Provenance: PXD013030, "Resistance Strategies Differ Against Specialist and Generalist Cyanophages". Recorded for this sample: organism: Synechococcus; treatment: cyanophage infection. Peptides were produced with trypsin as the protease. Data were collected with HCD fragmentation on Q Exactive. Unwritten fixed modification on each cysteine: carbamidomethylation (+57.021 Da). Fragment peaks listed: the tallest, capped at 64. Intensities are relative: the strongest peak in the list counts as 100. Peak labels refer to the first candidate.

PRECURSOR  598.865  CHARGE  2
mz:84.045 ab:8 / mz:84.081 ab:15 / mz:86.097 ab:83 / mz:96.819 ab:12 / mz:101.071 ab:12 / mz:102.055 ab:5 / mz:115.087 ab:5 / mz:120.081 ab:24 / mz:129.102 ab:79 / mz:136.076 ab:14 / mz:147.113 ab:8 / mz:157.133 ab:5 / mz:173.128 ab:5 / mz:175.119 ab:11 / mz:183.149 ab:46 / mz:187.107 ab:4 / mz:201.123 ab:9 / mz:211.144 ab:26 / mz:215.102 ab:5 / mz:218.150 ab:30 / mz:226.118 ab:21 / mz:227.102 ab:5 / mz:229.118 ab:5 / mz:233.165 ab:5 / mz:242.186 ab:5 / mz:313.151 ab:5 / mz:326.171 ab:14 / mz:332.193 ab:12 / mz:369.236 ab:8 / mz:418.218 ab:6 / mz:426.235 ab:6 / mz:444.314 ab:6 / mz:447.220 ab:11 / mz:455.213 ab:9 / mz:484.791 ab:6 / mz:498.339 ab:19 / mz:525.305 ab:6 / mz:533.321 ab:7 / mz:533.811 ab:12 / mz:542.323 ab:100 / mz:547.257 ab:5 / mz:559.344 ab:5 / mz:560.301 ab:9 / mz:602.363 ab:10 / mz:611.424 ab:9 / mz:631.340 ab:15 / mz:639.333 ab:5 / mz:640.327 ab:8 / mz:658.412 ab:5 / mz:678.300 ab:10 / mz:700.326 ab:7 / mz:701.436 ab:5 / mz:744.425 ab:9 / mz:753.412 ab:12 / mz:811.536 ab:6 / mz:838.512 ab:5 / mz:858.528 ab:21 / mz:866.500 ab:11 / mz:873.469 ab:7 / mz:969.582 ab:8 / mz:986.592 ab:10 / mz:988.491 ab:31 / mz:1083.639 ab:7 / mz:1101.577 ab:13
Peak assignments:
  218.150 y(2) +KA
  444.314 y(4) +LL
  559.344 y(5) +D
  658.412 y(6) +V
  858.528 y(8) +SL
  986.592 y(9) +Q
  1083.639 y(10) +P
  542.323 y(10)(2+)
  211.144 b(2) +IP
  426.235 b(4) +QS
  753.412 b(7) +LVD
  866.500 b(8) +L
  201.123 y(2)-NH3
  484.791 y(9)-H2O(2+)
  533.321 y(10)-H2O(2+)
  533.811 y(10)-NH3(2+)
  183.149 a(2)
  187.107 int(VD-CO)
  215.102 int(VD)
  226.118 int(PQ)
  229.118 int(DL)
  242.186 int(LK)
  313.151 int(PQS)
  525.305 int(PQSLV)
  640.327 int(PQSLVD)
  84.045 imm. Q-NH3
  84.081 imm. K-NH3
  86.097 imm. L/I
  101.071 imm. Q
Leading candidate: IPQSLVDLLKA (0.99)
Chemical formula: C55H97N13O16; Theoretical neutral mass: 1195.7176 Da; Matched intensity: 55%; Stretches of unproven order: K10-A11